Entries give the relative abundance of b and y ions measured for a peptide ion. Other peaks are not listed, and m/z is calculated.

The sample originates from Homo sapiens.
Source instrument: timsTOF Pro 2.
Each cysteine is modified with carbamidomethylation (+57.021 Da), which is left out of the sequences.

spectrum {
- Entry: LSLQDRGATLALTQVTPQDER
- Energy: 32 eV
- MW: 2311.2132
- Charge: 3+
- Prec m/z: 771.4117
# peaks
304.162/0.12 (y_2+)
322.654/0.27 (y_5++)
373.177/0.11 (y_6++)
419.188/0.16 (y_3+)
442.266/0.13 (b_4+)
471.754/0.28 (b_9++)
486.741/0.27 (y_8++)
528.296/0.13 (b_10++)
537.265/0.31 (y_9++)
547.247/0.12 (y_4+)
563.814/0.27 (b_11++)
620.356/0.28 (b_12++)
644.300/1.00 (y_5+)
670.880/0.26 (b_13++)
713.394/0.06 (b_6+)
734.910/0.27 (b_14++)
736.391/0.28 (y_13++)
745.348/0.28 (y_6+)
784.444/0.06 (b_15++)
834.968/0.32 (b_16++)
841.453/0.14 (b_8+)
844.416/0.54 (y_7+)
942.500/0.06 (b_9+)
972.474/0.23 (y_8+)
1055.584/0.24 (b_10+)
1073.522/0.32 (y_9+)
1126.621/0.33 (b_11+)
1186.606/0.13 (y_10+)
1239.706/0.26 (b_12+)
1340.753/0.06 (b_13+)
}

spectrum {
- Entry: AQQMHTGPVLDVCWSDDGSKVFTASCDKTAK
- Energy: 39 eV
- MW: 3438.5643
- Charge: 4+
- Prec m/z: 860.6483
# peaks
319.198/0.23 (y_3+)
361.679/0.35 (y_6++)
405.195/0.30 (y_7++)
426.195/0.14 (b_8++)
447.293/0.19 (y_4+)
475.729/0.70 (b_9++)
491.237/0.25 (y_9++)
532.271/0.27 (b_10++)
562.320/0.26 (y_5+)
564.771/0.41 (y_10++)
589.785/1.00 (b_11++)
639.319/0.16 (b_12++)
678.353/0.06 (y_12++)
697.309/0.33 (b_6+)
722.350/0.07 (y_6+)
750.380/0.21 (y_14++)
754.330/0.30 (b_7+)
807.893/0.08 (y_15++)
809.382/0.26 (y_7+)
812.374/0.15 (b_14++)
865.407/0.08 (y_16++)
880.419/0.16 (y_8+)
908.923/0.69 (y_17++)
950.451/0.13 (b_9+)
981.467/0.06 (y_9+)
1001.962/0.17 (y_18++)
1063.535/0.07 (b_10+)
1081.978/0.46 (y_19++)
1106.991/0.14 (b_20++)
1128.535/0.23 (y_10+)
1131.512/0.17 (y_20++)
1178.562/0.24 (b_11+)
1189.025/0.17 (y_21++)
1227.604/0.06 (y_11+)
1245.567/0.17 (y_22++)
1277.631/0.23 (b_12+)
1295.102/0.07 (y_23++)
1437.661/0.06 (b_13+)
1499.752/0.28 (y_14+)
1614.779/0.26 (y_15+)
}

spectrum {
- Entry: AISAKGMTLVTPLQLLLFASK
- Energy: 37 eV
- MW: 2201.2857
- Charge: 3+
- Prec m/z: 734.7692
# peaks
234.145/0.87 (y_2+)
305.182/0.57 (y_3+)
452.250/0.45 (y_4+)
537.305/0.89 (b_11++)
565.353/0.43 (y_10++)
615.876/0.94 (y_11++)
659.354/0.19 (b_7+)
678.419/0.45 (y_6+)
760.402/0.79 (b_8+)
791.503/1.00 (y_7+)
873.486/0.62 (b_9+)
919.561/0.43 (y_8+)
972.555/0.42 (b_10+)
1032.645/0.91 (y_9+)
1073.602/0.70 (b_11+)
1129.698/0.96 (y_10+)
1230.746/0.47 (y_11+)
}